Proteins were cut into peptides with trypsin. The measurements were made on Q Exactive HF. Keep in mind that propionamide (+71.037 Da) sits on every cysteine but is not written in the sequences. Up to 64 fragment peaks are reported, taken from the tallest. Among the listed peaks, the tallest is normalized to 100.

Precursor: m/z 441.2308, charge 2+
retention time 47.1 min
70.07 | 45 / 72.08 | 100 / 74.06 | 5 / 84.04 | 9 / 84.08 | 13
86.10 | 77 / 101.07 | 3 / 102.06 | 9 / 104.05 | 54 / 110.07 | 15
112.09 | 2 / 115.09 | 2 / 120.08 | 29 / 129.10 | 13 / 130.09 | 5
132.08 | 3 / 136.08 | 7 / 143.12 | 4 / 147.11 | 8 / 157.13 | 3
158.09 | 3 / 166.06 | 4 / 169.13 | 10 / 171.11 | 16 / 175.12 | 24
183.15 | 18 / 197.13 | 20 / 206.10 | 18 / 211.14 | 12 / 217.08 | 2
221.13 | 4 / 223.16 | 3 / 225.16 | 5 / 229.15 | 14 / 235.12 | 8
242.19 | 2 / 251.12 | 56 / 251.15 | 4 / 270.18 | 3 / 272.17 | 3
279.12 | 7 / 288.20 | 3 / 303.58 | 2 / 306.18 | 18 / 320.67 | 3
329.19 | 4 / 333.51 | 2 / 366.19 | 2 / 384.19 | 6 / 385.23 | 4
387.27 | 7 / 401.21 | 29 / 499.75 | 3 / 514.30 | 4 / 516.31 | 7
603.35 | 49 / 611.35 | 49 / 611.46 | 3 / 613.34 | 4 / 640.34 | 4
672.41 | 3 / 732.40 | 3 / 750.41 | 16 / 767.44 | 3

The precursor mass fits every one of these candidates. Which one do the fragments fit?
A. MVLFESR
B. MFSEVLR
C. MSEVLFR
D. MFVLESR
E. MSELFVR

Choose B, MFSEVLR. Number of matched b and y ions: 2 for A, 7 for B, 2 for C, 4 for D and 2 for E.

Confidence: 99%
Identified fragments: 72.08: imm. V; 86.10: imm. L/I; 251.12: a2; 104.05: imm. M; 603.35: y5; 120.08: imm. F; 175.12: y1; 750.41: y6; 84.04: imm. E-H2O; 102.06: imm. E; 516.31: y4; 279.12: b2; 387.27: y3; 158.09: y1-NH3; 288.20: y2; 732.40: y6-H2O; 217.08: internal SE; 112.09: imm. R-NH3